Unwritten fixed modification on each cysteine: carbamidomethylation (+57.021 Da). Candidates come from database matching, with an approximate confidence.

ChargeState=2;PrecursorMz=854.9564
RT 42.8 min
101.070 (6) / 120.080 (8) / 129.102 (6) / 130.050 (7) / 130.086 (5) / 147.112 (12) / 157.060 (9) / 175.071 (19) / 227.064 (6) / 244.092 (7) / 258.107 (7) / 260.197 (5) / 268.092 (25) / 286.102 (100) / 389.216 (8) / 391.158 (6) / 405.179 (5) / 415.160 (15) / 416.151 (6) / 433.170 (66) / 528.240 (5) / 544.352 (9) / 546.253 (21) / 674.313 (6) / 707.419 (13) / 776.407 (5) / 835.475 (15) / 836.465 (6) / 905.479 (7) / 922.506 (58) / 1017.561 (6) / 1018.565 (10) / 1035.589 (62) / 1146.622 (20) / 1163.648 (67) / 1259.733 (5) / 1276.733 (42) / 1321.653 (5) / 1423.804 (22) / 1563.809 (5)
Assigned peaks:
Imm-Q 101.070
Imm-F 120.080
y1-H2O 129.102
a1 130.050
y1-NH3 130.086
y1 147.112
a2 258.107
y2 260.197
b2-H2O 268.092
b2 286.102
QFL internal 389.216
a3 405.179
b3-H2O 415.160
b3 433.170
b4-H2O 528.240
y4 544.352
b4 546.253
b5 674.313
y5 707.419
y6 835.475
y7-NH3 905.479
y7 922.506
y8-NH3 1018.565
y8 1035.589
y9-NH3 1146.622
y9 1163.648
y10 1276.733
b10 1321.653
y11 1423.804
Ranked matches:
- [+42.0106]-DQFLQLSQYRQLK (prob. 99%)
Molecular formula: C77H121N21O23 | Monoisotopic mass: 1707.8944 Da | Cleavages seen: 11 of 12 | Protein match: GDH/6PGL endoplasmic bifunctional protein (H6PD, O95479) | Protein's organism: Homo sapiens | Measured neutral mass: 1707.898 Da | Order not fixed by the main ion series: D1-Q2

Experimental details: The sample analysed here came from Homo sapiens. Enzymatic digestion was performed using trypsin. Frag. method: HCD.